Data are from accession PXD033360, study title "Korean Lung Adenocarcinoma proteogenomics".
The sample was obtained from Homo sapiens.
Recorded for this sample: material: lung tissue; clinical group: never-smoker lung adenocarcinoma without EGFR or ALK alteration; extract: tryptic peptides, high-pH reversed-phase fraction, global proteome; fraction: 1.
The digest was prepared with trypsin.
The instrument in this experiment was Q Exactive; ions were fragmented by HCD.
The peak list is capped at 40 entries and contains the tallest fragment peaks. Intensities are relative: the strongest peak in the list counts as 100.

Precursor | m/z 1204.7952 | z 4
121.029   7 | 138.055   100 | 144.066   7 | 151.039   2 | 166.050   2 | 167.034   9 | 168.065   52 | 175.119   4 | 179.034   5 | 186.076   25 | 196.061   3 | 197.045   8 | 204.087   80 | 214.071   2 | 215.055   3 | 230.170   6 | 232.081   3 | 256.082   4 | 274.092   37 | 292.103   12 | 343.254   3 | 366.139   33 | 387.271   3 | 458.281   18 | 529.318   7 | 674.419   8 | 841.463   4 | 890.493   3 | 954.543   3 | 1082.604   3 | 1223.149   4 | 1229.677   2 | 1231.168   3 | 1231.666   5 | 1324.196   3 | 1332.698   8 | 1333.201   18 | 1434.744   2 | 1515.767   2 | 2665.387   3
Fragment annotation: y1 +R = 175.119, y3 +LV = 387.271, y6 +STV = 674.419, y8 +TD = 890.493, b1 +(+229.16)-L = 343.254, b2 +D = 458.281, b3 +A = 529.318, b6 +PTN = 841.463, b7 +L = 954.543, b8 +Q = 1082.604, b9 +F = 1229.677, HexNAc fragment = 138.055, HexNAc fragment = 144.066, HexNAc-2H2O = 168.065, HexNAc-H2O = 186.076, HexNAc = 204.087, HexHexNAc = 366.139, Y0^2+ = 1231.168, Y1^2+ = 1332.698, intact tag = 230.170, Y0^2+ isotope = 1231.666, Y1^2+ isotope = 1333.201
Possible sequences:
  (+229.16)-LDAPTNLQFVNETDSTVLVR carrying about 2353 Da of N-glycan of unsettled composition, taking the precursor as the M+2 isotope peak (0.90)
Measured neutral mass: 4815.152 Da